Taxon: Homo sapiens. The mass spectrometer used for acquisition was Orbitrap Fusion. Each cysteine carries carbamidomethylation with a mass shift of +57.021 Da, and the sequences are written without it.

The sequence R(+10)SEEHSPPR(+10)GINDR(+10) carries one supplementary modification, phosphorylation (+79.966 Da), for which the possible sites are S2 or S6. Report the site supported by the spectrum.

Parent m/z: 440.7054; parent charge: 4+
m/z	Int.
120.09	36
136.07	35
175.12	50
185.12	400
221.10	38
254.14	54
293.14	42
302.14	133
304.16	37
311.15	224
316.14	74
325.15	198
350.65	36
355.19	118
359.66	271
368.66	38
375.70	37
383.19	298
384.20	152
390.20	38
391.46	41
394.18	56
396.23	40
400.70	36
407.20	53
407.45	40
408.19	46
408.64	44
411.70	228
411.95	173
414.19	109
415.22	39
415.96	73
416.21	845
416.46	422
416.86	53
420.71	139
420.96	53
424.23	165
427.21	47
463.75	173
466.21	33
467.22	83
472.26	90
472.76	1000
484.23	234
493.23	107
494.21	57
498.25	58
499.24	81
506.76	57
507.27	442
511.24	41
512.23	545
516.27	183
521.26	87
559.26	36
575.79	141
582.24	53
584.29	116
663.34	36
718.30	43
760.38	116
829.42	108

It is on S6, making the peptide R(+10)SEEHS(ph)PPR(+10)GINDR(+10). b5²⁺ at 325.15, b3 at 383.19 and b4 at 512.23: consistent with S6, not with S2.

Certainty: very high
Fragment matches:
472.76	y8²⁺
416.21	precursor-H3PO4⁴⁺
512.23	b4
507.27	y9-H3PO4²⁺
416.46	precursor-H3PO4⁴⁺ isotope
185.12	y1
383.19	b3
359.66	b6-H3PO4²⁺
484.23	a4
325.15	b5²⁺
463.75	y8-H2O²⁺
424.23	y7²⁺
575.79	y10-H3PO4²⁺
355.19	a3
584.29	y5
414.19	y3
316.14	b5-H2O²⁺
494.21	b4-H2O
254.14	b2
416.86	y10³⁺
408.64	b6²⁺
718.30	b6-H3PO4
375.70	y6²⁺
663.34	PR(+10)GIND internal